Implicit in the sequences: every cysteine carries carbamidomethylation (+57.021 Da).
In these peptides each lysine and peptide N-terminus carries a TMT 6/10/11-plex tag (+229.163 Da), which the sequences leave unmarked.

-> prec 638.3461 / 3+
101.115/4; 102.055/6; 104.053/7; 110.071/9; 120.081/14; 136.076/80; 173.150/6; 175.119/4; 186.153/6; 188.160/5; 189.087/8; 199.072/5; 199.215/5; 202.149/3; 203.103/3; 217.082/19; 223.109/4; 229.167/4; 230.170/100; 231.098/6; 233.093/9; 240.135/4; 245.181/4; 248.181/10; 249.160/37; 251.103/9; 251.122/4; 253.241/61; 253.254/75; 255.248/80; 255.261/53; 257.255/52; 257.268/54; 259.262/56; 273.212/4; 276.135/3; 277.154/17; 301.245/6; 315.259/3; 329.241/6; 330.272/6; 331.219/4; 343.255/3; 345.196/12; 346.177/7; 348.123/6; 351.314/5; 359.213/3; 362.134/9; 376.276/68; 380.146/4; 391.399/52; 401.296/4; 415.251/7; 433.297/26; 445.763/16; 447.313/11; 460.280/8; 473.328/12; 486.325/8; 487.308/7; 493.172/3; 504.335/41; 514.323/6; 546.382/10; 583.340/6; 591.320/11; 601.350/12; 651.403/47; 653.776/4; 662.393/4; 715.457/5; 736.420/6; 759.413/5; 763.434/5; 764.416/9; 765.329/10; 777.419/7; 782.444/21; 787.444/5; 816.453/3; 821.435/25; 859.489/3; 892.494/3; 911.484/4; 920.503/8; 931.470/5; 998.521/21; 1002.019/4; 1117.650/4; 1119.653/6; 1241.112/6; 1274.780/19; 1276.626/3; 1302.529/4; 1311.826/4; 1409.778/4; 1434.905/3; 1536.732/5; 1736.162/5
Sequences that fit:
1. GQVSYGVTEGCIGK [high, 99%]
Mass error: +1.8 ppm
Explained intensity: 27%
Bonds covered: 10 of 13
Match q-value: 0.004
Protein match: Contactin associated protein-like 2 (MGAL_10B056265, A0A8B6CA87)
Protein positions: 44-57
Protein's organism: Mytilus galloprovincialis
Precursor neutral mass: 1912.016 Da
Residues the ladder does not order: G1-Q2, T8-E9, G10-C11
Peak identities: 102.055 = E immonium, 136.076 = Y immonium, 230.170 = intact tag, 345.196 = y4-NH3^2, 376.276 = y1, 415.251 = b2, 433.297 = y2, 486.325 = a3, 514.323 = b3, 546.382 = y3, 583.340 = b4-H2O, 601.350 = b4, 736.420 = a5, 763.434 = y5, 764.416 = b5, 821.435 = b6, 920.503 = b7

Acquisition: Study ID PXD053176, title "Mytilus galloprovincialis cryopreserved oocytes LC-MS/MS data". The sample was taken from Mytilus galloprovincialis. Conditions of this sample: material: oocytes; multiplexed conditions: seawater control, DMSO 1.5 M, ethylene glycol 1.5 M, each cryoprotectant with flash freezing or monitored slow freezing; fraction: 4. The digestion used trypsin. Instrument | LTQ Orbitrap Elite.